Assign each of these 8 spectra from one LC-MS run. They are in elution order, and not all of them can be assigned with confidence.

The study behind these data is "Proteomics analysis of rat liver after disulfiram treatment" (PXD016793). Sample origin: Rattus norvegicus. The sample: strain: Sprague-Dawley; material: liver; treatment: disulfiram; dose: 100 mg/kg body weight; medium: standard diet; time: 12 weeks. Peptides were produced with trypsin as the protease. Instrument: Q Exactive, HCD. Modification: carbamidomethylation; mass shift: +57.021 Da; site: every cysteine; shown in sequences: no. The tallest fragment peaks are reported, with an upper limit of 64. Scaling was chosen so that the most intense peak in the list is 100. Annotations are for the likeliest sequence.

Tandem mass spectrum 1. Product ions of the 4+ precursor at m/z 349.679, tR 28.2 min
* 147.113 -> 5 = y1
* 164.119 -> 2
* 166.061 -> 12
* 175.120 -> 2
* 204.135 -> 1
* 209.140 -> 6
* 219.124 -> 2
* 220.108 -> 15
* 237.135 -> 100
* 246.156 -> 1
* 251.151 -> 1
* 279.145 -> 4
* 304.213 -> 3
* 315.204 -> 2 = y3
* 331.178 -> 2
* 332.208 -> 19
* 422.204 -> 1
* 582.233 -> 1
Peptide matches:
#1 FKESMDTNKPAK - 0.60
#2 none of these - 0.40

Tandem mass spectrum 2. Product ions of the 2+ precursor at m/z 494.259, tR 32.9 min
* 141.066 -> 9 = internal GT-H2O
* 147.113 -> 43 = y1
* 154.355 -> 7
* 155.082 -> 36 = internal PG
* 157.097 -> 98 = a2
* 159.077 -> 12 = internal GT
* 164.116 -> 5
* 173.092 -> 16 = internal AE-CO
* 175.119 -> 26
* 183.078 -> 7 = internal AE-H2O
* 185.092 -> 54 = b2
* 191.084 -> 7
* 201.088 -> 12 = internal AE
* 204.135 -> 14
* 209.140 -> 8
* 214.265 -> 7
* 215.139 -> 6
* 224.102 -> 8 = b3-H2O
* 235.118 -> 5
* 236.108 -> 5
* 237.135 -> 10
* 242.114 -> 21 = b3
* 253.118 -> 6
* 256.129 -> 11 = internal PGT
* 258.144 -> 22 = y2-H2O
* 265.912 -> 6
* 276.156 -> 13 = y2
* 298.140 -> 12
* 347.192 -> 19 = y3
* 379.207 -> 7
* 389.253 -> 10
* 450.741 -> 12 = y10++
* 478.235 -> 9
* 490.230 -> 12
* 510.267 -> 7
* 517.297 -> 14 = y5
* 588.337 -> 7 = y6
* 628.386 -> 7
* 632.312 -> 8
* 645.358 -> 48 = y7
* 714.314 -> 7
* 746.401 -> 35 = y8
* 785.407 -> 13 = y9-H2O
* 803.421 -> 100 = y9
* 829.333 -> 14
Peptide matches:
#1 SPGTGAGLAEK - 0.99

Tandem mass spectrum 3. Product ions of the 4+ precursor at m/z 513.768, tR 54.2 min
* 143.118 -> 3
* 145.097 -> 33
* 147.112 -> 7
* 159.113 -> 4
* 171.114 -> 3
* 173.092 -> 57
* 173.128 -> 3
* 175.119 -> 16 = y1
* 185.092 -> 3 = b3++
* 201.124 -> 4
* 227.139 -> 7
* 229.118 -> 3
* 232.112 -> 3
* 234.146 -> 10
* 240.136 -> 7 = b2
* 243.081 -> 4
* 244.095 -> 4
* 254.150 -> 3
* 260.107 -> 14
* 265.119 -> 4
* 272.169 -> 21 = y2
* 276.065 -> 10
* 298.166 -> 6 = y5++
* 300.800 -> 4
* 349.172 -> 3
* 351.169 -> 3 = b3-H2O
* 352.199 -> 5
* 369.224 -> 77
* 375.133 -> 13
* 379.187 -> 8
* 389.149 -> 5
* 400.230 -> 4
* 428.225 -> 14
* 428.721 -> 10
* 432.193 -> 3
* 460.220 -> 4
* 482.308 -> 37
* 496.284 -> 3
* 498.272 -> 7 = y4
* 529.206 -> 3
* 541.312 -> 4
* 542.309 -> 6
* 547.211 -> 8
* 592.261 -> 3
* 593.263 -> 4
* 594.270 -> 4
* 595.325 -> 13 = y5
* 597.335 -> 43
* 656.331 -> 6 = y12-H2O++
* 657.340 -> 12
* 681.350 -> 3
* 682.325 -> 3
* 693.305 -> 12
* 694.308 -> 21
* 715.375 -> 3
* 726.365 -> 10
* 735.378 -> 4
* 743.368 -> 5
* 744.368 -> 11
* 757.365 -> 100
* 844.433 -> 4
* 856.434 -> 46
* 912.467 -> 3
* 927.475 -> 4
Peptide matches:
#1 [Gln->pyro-Glu]-QKEEKPPTLTGQHPPEPR - 0.85
#2 none of these - 0.15
Likely also present: TAVCDIPPR (2+, m/z 514.76): 173.092 = b2, 369.224 = y3, 432.193 = b4, 482.308 = y4, 597.335 = y5, 757.365 = y6, 856.434 = y7, 927.475 = y8

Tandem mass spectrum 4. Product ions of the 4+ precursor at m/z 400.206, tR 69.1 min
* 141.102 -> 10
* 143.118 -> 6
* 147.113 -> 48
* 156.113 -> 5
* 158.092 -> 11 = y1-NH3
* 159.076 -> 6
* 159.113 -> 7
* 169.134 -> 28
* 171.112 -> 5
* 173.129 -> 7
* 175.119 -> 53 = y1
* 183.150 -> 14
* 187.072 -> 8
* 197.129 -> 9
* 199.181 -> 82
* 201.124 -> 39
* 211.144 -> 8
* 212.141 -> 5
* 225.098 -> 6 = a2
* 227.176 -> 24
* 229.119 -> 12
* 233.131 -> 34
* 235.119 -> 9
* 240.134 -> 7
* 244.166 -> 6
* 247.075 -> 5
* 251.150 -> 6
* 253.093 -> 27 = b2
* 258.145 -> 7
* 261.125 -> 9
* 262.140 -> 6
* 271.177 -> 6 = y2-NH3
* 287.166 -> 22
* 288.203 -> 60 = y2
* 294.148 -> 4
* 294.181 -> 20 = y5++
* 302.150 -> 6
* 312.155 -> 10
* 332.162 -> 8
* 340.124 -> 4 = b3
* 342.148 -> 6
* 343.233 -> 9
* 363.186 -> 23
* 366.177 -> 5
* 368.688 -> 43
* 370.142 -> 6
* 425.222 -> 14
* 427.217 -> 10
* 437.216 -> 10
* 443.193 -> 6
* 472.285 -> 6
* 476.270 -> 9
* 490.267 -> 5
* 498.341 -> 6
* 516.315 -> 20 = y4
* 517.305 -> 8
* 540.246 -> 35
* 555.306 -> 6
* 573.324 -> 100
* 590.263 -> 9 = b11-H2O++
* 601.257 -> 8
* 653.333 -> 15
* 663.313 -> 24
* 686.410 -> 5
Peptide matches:
#1 DHSKEPPYGADILR - 0.90

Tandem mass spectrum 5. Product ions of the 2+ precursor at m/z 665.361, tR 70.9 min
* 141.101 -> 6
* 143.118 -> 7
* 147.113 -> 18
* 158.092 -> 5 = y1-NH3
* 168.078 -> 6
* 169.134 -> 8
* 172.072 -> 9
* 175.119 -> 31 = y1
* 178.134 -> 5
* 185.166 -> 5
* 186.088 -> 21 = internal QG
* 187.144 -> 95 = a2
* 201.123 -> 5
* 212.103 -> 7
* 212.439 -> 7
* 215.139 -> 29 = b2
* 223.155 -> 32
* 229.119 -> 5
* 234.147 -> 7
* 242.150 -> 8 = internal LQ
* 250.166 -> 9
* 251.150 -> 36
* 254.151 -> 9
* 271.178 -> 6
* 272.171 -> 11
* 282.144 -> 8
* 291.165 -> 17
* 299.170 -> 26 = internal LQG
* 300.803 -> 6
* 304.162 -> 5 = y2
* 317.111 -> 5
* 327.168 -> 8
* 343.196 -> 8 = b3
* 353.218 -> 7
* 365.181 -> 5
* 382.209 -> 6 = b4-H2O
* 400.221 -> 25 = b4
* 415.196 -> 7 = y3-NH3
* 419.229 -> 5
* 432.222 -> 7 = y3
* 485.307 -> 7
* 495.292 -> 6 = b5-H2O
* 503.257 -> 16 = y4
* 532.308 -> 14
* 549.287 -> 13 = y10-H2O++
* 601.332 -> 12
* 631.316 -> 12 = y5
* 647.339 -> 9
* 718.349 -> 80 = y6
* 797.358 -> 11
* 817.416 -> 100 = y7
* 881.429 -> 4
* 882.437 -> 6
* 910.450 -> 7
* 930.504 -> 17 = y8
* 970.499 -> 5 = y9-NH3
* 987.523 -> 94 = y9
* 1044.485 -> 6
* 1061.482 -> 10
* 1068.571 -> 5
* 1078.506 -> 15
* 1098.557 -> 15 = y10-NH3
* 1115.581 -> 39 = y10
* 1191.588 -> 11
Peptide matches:
#1 TLQGIVSQAQER - 0.99

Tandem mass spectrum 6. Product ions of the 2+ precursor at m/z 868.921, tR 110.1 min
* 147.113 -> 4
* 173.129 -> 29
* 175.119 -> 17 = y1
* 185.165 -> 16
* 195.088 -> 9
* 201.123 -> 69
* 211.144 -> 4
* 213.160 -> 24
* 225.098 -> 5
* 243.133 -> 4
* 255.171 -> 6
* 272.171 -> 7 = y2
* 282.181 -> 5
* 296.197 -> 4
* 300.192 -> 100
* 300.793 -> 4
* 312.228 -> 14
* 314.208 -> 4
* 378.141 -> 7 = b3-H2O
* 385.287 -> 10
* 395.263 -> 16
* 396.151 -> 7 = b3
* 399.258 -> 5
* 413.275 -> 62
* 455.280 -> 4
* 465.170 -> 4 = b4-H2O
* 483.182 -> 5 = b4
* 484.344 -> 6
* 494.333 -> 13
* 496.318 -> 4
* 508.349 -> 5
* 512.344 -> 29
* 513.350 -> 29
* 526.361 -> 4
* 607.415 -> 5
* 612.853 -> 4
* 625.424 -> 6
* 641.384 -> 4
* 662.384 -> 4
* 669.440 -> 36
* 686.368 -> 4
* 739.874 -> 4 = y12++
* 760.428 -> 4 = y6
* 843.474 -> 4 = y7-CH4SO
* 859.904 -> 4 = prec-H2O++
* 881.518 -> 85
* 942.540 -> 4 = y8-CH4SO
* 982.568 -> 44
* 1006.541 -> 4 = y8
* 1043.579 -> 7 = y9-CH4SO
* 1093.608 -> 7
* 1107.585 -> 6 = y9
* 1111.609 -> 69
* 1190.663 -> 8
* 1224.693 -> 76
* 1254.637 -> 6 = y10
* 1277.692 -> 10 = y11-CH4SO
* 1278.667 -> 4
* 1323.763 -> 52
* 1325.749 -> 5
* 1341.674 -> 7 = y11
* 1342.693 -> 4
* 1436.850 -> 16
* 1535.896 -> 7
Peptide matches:
#1 EEHSFTVM[Oxidation]EFVLPR - 0.90
Likely also present: TVVIVIETPDGVPIKR (2+, m/z 868.52): 201.123 = b2, 300.192 = b3, 413.275 = b4, 512.344 = b5, 513.350 = y4, 625.424 = b6, 669.440 = y6, 881.518 = y8, 982.568 = y9, 1111.609 = y10, 1224.693 = y11, 1323.763 = y12, 1436.850 = y13

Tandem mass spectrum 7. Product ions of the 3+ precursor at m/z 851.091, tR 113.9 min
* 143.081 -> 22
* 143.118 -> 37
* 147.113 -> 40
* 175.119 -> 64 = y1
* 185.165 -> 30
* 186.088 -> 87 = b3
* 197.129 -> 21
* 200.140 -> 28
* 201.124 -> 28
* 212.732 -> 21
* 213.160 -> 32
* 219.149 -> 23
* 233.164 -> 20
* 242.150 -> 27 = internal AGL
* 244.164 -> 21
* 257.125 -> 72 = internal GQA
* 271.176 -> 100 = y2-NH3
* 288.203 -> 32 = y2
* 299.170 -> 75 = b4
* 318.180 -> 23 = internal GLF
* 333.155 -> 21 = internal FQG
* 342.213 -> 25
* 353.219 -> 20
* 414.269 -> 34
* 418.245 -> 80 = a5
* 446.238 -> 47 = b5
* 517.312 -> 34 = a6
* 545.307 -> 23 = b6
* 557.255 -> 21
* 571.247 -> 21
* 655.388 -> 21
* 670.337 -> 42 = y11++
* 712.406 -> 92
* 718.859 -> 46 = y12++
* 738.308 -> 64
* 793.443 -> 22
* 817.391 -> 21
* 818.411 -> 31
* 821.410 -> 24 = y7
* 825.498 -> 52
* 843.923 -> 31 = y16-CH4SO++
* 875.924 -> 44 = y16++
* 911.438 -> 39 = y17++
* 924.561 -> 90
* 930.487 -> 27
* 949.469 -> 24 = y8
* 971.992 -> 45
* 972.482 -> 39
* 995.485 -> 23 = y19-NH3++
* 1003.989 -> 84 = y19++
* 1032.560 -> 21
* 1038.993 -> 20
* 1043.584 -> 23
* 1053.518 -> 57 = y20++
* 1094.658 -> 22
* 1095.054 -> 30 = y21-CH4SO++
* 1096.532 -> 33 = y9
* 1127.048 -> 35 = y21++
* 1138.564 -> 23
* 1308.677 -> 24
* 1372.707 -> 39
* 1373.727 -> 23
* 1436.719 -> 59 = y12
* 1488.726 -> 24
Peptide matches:
#1 GAGLFVGQAGAADPDKFQGM[Oxidation]ISELR - 0.99

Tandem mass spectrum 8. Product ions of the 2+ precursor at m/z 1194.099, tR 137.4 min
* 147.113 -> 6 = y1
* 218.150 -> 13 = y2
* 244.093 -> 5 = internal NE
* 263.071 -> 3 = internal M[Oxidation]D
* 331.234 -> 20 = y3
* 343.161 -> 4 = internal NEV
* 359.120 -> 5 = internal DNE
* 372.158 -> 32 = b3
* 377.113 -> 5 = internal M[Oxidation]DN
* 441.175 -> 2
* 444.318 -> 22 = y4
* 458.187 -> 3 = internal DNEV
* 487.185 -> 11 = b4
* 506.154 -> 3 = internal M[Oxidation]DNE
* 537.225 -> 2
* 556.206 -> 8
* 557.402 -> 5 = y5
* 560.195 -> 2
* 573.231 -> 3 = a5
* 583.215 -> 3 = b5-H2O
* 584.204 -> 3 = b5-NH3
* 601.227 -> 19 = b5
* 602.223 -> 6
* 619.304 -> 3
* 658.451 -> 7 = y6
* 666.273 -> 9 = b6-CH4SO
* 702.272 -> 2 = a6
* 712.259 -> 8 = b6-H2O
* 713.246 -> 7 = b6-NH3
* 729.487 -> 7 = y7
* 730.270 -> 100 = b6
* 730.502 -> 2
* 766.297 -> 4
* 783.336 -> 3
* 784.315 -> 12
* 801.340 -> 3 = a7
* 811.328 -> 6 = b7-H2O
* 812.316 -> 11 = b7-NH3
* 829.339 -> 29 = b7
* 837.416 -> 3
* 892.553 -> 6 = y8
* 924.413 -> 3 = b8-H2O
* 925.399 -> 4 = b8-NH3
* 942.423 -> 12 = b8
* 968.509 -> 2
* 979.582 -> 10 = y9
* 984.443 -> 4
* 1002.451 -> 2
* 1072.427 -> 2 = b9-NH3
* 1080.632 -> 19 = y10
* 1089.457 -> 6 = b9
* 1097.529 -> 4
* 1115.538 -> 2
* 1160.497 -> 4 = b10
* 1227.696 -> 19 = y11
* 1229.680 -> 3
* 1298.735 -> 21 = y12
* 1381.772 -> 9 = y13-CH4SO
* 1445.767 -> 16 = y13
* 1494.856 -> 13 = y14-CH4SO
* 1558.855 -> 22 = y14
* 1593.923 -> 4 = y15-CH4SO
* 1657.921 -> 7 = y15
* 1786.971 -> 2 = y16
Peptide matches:
#1 [Gln->pyro-Glu]-QLM[Oxidation]DNEVLM[Oxidation]AFTSYATIILAK - 0.99